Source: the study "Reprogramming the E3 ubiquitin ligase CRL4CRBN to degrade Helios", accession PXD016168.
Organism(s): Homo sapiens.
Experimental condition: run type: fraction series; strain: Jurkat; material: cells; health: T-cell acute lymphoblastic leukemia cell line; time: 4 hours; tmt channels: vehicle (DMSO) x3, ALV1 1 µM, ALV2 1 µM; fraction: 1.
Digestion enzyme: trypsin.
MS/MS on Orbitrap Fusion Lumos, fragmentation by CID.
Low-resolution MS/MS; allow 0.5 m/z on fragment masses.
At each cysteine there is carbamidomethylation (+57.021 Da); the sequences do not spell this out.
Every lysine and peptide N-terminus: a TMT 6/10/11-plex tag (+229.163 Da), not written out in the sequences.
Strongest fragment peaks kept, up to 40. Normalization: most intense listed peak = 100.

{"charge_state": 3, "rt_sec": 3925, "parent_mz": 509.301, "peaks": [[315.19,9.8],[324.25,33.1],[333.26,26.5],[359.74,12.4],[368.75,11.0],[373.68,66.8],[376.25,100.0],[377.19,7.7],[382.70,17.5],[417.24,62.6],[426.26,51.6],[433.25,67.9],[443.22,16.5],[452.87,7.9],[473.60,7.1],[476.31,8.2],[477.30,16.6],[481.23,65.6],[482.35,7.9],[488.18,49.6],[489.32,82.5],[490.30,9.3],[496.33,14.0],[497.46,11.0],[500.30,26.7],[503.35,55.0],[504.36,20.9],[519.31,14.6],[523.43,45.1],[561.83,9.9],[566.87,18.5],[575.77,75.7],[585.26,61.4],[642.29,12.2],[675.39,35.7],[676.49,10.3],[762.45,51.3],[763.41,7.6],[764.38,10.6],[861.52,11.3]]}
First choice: NHPSVSWLK, 99%
PTMs: only the fixed ones | Intensity explained: 60% | Cleavages seen: 6 of 8 | Protein match: Sacsin (SACS, Q9NZJ4) | Residues whose order the peaks leave open: N1-H2, P3-S4
Peaks accounted for: y1 +K at 376.25, y2 +L at 489.32, y3 +W at 675.39, y4 +S at 762.45, y5 +V at 861.52, y7++ +PS at 523.43, b2 +NH at 481.23, b4++ +PS at 333.26, b5 +V at 764.38, b5++ at 382.70, b6++ +S at 426.26, b7++ +W at 519.31, b8++ +L at 575.77, b4-H2O++ at 324.25, b8-H2O++ at 566.87, precursor-H2O+++ at 503.35, y1 13C at 377.19, b2 13C at 482.35, y2 13C at 490.30, y3 13C at 676.49, y4 13C at 763.41